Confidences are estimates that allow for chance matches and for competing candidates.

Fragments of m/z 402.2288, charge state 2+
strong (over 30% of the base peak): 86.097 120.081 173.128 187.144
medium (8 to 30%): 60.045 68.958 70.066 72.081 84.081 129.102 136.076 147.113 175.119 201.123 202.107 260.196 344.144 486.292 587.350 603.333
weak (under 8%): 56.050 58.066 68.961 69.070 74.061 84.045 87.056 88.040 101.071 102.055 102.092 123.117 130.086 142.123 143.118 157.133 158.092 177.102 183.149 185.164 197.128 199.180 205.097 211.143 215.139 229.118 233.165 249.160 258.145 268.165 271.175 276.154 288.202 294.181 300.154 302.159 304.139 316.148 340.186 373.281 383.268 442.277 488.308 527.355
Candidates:
1) TVDDIIK, 0.80
2) TVDDLIK, 0.10
3) TVDDILK, 0.10
Observed mass: 802.443 Da
Assigned peaks, taking the likeliest candidate: {"72.08": "imm. V", "74.06": "a1", "84.08": "imm. K-NH3", "86.10": "imm. L/I", "88.04": "imm. D", "129.10": "y1-H2O", "130.09": "y1-NH3", "147.11": "y1", "173.13": "a2", "201.12": "b2", "229.12": "internal-DI", "260.20": "y2", "316.15": "b3", "344.14": "internal-DDI", "373.28": "y3", "488.31": "y4", "603.33": "y5"}

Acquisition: The sample was prepared from Danio rerio. TCA precipitation, PreOmics iST tryptic digestion, C18 nanoLC (180 min gradient), Q Exactive Plus DDA top10 positive mode, label-free spectral counts. Experimental condition: material: whole brain homogenate. Digestion enzyme: trypsin.